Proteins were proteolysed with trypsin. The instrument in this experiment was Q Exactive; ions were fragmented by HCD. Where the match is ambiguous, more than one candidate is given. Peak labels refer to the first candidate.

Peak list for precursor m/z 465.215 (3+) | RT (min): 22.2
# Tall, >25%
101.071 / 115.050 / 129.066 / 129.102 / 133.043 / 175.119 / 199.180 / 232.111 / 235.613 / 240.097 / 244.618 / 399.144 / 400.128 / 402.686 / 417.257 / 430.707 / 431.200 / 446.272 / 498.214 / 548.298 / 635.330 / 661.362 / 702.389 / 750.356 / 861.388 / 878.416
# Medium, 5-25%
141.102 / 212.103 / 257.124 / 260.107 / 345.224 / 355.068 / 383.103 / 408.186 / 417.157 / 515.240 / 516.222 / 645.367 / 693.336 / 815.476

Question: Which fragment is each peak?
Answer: 175.12 (y1 +R) | 417.26 (y2 +K[GG]) | 548.30 (y3 +M) | 635.33 (y4 +S) | 750.36 (y5 +D) | 878.42 (y6 +Q) | 257.12 (b2 +QQ) | 417.16 (b3 +C[Carbamidomethyl]) | 516.22 (b4 +V) | 861.39 (y6-NH3) | 430.71 (y6-H2O²⁺) | 431.20 (y6-NH3²⁺) | 240.10 (b2-NH3) | 399.14 (b3-H2O) | 400.13 (b3-NH3) | 498.21 (b4-H2O) | 101.07 (a1) | 232.11 (C[Carbamidomethyl]V-CO internal) | 260.11 (C[Carbamidomethyl]V internal) | 133.04 (imm. C(cam))

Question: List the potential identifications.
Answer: {"QQC[Carbamidomethyl]VQDSMK[GG]R": 0.99}